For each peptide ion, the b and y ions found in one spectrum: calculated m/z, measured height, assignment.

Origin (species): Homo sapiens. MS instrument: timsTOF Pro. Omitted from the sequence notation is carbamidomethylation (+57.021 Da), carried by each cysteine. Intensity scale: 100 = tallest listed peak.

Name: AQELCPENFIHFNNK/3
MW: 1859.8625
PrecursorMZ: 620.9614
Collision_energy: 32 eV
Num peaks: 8
329.146 72 b3+
581.786 59 y9++
630.312 100 y10++
659.326 62 y5+
710.327 54 y11++
831.391 56 y13++
919.478 38 y7+
1259.617 35 y10+

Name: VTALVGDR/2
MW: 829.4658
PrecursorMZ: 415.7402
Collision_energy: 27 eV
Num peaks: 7
290.146 46 y2+
347.167 82 y3+
385.245 100 b4+
446.236 63 y4+
559.320 67 y5+
630.357 81 y6+
731.405 56 y7+

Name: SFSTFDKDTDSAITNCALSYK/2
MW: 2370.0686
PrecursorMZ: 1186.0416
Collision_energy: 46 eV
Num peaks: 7
397.208 70 y3+
741.360 41 y6+
855.403 41 y7+
928.405 60 b8+
1069.535 31 y9+
1144.479 100 b10+
1227.604 37 y11+

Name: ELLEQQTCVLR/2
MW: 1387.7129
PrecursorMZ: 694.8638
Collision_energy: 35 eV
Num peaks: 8
547.302 100 y4+
648.350 77 y5+
741.378 75 b6+
776.408 40 y6+
904.467 86 y7+
1033.510 84 y8+
1101.525 31 b9+
1146.594 63 y9+

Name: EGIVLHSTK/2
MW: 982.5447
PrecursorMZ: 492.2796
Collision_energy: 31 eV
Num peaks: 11
248.160 17 y2+
300.155 13 b3+
335.193 14 y3+
472.251 35 y4+
585.336 64 y5+
649.367 8 b6+
684.404 100 y6+
736.399 9 b7+
797.488 7 y7+
837.446 11 b8+
854.509 21 y8+

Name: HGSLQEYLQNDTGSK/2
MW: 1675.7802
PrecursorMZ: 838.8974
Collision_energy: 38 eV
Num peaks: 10
291.166 100 y3+
392.214 87 y4+
507.241 99 y5+
621.284 87 y6+
652.305 59 b6+
749.342 60 y7+
928.452 66 b8+
1025.490 70 y9+
1170.554 30 b10+
1530.682 55 b14+

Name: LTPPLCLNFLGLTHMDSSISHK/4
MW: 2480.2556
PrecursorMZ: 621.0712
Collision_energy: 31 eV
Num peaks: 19
284.172 50 y2+
371.204 43 y3+
409.245 44 b4+
484.288 23 y4+
521.243 58 y9++
522.329 45 b5+
571.320 15 y5+
571.767 6 y10++
656.819 100 y12++
682.359 41 b6+
713.361 58 y13++
773.379 43 y7+
786.896 51 y14++
843.917 43 y15++
904.419 28 y8+
1056.555 59 b9+
1085.543 42 y19++
1142.526 30 y10+
1226.660 38 b11+

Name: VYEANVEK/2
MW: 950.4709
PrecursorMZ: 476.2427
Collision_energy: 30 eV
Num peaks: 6
375.224 41 y3+
489.267 38 y4+
560.304 59 y5+
577.262 36 b5+
689.346 95 y6+
852.410 100 y7+